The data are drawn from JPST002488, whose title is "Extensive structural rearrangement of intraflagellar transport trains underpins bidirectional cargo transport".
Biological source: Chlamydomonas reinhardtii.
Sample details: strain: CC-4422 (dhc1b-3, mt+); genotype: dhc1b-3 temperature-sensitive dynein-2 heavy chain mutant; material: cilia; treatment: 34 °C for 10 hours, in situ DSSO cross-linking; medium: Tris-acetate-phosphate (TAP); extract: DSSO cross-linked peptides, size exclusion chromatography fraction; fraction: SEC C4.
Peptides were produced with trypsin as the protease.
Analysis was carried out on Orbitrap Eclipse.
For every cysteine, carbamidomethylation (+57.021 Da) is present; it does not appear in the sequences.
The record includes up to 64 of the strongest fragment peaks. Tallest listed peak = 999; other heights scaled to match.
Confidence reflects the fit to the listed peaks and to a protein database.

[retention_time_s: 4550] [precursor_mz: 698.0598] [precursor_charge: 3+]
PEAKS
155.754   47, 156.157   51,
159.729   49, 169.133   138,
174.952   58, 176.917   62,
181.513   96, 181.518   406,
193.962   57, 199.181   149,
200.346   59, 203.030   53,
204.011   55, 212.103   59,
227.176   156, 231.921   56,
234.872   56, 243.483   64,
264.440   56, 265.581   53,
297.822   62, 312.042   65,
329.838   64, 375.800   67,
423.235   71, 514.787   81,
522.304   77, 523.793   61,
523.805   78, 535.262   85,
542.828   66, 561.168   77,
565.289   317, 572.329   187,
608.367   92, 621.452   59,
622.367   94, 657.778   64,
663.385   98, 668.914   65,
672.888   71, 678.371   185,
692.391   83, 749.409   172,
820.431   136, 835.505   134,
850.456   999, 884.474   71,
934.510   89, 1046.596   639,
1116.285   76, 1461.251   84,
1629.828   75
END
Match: LLVSVHVSPNPVTALWFGR
Est. probability: 0.90
Next best: -
Mods: none
Molecular formula: C99H154N26O24
Calculated monoisotopic mass: 2091.1629 Da
Precursor mass error: -2.6 ppm
Neutral mass: 2091.158 Da
Order not shown by the fragments: V3-S8, P9-N10, W16-R19
Peak identities: 199.181: a2; 212.103: int. PN; 227.176: b2; 423.235: int. VSVH; 514.787: y9-18^2; 523.793: y9^2; 523.805: b10^2; 565.289: y4; 572.329: b11^2; 663.385: b13-18^2; 678.371: y5; 692.391: parent-17^3; 749.409: y6; 835.505: b8; 850.456: y7; 1046.596: b10